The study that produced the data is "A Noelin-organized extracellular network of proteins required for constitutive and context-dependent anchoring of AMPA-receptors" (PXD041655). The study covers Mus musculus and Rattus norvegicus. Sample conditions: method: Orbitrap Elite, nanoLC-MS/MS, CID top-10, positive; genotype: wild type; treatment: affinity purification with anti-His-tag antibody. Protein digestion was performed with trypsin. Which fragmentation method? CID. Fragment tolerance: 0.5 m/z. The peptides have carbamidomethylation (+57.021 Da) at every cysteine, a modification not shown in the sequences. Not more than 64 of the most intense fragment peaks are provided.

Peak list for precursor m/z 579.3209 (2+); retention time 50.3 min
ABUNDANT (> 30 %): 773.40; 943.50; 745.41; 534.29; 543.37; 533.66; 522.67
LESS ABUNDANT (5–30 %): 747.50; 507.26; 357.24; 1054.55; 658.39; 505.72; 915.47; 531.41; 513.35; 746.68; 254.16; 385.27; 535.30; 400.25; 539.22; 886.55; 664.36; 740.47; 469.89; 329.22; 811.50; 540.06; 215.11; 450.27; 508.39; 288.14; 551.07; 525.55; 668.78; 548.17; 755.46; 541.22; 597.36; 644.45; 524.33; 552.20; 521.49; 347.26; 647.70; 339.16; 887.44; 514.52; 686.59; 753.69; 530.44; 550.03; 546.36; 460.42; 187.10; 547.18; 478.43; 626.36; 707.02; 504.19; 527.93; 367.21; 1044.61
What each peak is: 347.26 is y3 +TVK | 543.37 is y5 +PV | 658.39 is y6 +D | 773.40 is y7 +S(+27.99) | 886.55 is y8 +I | 943.50 is y9 +G | 1044.61 is y10 +T | 522.67 is y10++ | 215.11 is b2 +LT | 385.27 is b4 +GI | 811.50 is b8 | 329.22 is y3-H2O | 254.16 is b3-H2O | 367.21 is b4-H2O | 597.36 is b6-H2O | 187.10 is a2 | 357.24 is a4 | 887.44 is y8 13C
Peptide candidates:
- LTGIS(+27.99)DPVTVK, 0.90
PTMs: formylation on S5; Formula: C51H88N12O18; Calculated mass: 1156.6340 Da; Mass error: -5.8 ppm; Share of listed intensity explained: 41%; Cleavages seen: 7 of 10; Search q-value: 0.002; Measured neutral mass: 1156.627 Da; Order not shown by the fragments: P7-V8, T9-K11